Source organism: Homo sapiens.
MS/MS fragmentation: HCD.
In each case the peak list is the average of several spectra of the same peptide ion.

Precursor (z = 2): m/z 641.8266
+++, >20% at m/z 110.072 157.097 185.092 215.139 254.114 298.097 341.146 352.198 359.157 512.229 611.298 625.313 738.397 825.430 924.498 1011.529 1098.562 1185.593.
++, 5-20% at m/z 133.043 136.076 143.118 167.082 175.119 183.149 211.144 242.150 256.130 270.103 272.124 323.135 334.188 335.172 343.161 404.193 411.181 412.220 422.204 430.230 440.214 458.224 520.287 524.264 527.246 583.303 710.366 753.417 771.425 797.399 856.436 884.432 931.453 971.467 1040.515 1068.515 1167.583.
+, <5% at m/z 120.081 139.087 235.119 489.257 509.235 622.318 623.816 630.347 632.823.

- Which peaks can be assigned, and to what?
  110.072 -> imm. H, 133.043 -> imm. C(cam), 157.097 -> a2, 167.082 -> b2-18, 185.092 -> b2, 215.139 -> y2, 235.119 -> HP internal, 254.114 -> b3-18, 270.103 -> C[Carbamidomethyl]H-28 internal, 272.124 -> b3, 298.097 -> C[Carbamidomethyl]H internal, 334.188 -> y3-18, 341.146 -> b4-18, 352.198 -> y3, 359.157 -> b4, 411.181 -> LC[Carbamidomethyl]H internal, 430.230 -> a5, 440.214 -> b5-18, 458.224 -> b5, 512.229 -> y4, 524.264 -> LLC[Carbamidomethyl]H internal, 527.246 -> b6-18, 625.313 -> y5, 632.823 -> precursor-18^2, 738.397 -> y6, 753.417 -> b8-18, 771.425 -> b8, 825.430 -> y7, 924.498 -> y8, 931.453 -> b9, 1011.529 -> y9, 1040.515 -> a10, 1068.515 -> b10, 1098.562 -> y10, 1167.583 -> y11-18, 1185.593 -> y11

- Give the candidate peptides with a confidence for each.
  PSSSVSLLC[Carbamidomethyl]HPV
Est. probability: 99%